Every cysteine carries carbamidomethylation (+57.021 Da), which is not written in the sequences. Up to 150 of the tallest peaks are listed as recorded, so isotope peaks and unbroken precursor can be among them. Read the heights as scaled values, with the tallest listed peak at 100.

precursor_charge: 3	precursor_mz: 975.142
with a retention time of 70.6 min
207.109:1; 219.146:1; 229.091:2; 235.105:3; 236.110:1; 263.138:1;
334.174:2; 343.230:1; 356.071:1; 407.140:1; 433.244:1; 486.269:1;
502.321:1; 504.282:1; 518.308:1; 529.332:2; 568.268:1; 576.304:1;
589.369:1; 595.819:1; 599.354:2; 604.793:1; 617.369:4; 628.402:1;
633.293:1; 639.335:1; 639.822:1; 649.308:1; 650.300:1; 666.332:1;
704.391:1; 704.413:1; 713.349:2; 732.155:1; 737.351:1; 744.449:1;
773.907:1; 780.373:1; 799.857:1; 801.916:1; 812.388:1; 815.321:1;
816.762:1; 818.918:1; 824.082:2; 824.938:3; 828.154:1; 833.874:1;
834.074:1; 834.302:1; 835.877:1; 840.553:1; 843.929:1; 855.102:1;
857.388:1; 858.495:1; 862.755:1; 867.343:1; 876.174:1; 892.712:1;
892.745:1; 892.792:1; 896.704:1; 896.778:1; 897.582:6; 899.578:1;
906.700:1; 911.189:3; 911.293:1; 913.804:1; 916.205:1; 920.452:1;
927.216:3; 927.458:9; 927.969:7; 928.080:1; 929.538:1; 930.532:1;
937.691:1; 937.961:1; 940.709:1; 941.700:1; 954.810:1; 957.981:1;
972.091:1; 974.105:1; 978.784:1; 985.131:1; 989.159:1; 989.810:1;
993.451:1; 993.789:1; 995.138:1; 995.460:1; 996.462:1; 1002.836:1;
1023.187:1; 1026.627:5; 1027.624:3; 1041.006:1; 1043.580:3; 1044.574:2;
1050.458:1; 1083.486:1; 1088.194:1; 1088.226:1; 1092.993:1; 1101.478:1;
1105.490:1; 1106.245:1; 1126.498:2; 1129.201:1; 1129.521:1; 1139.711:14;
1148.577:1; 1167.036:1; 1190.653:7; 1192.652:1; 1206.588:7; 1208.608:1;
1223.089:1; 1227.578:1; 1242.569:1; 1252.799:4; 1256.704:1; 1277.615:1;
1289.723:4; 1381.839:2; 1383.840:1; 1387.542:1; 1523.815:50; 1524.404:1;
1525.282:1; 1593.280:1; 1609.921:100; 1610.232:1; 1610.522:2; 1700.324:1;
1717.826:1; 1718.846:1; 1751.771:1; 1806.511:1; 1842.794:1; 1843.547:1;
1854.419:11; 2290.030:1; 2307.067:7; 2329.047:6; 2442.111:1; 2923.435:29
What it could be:
* FATIAIPLSDSGASNNSAPLCVAEFQDK | 60%
Precursor neutral mass: 2922.404 Da
Fragment ions: {"433.244": "b4", "486.269": "b5-H2O", "504.282": "b5", "589.369": "a6", "599.354": "b6-H2O", "617.369": "b6", "737.351": "y6", "1105.490": "y21++", "1206.588": "y10", "1277.615": "y11", "1717.826": "b18", "2290.030": "y22-NH3", "2307.067": "y22"}

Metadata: Species: Cuniculiplasma divulgatum. Conditions of this sample: strain: S5 (JCM 30642T); material: cells; medium: modified DSMZ medium 88. Proteins were cut into peptides with trypsin.